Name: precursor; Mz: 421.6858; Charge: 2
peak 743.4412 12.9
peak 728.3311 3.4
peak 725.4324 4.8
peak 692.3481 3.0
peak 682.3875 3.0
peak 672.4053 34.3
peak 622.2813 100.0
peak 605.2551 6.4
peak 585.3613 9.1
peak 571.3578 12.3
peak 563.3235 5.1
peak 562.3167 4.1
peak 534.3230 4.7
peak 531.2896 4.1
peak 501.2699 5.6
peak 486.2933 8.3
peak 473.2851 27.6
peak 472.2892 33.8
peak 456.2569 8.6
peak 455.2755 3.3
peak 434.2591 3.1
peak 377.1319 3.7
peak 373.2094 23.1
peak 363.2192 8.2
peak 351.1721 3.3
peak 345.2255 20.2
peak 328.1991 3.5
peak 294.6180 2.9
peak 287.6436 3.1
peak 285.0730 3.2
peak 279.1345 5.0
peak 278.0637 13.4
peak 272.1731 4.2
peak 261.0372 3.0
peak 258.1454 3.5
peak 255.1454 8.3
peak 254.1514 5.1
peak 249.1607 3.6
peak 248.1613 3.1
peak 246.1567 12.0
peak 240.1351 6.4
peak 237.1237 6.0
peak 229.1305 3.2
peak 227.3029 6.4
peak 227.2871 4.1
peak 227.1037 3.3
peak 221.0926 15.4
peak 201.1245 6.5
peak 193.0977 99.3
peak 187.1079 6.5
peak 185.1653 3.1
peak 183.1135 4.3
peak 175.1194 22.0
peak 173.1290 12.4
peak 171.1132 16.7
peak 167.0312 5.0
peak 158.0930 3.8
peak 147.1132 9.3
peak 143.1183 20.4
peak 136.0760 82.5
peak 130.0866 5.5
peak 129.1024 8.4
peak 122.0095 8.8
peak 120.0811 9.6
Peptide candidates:
- GYC[Methylthio]QVAR (98%)
Modifications: methylthio (MMTS) blocking on C3
Calculated monoisotopic mass: 841.3575 Da
Share of listed intensity explained: 58%
Backbone bonds with an ion: 5 of 6
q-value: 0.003
Stretches of unproven order: G1-Y2
Peak identities:
Imm-Y 136.0760
internal VA-CO 143.1183
y1-NH3 158.0930
internal VA 171.1132
y1 175.1194
a2 193.0977
b2 221.0926
y2-NH3 229.1305
y2 246.1567
internal C[Methylthio]Q 278.0637
y3-NH3 328.1991
y3 345.2255
internal C[Methylthio]QV 377.1319
y4-H2O 455.2755
y4-NH3 456.2569
y4 473.2851
y5-NH3 605.2551
y5 622.2813

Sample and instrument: The sample is from Arabidopsis thaliana. Recorded for this sample: strain: Col-0; material: seedlings, 7-day-old; extract: streptavidin pull-down of biotinylated proteins, on-bead trypsin digest. Peptides were produced with trypsin as the protease. Fragmentation was carried out by HCD, with Orbitrap Exploris 480 as the instrument.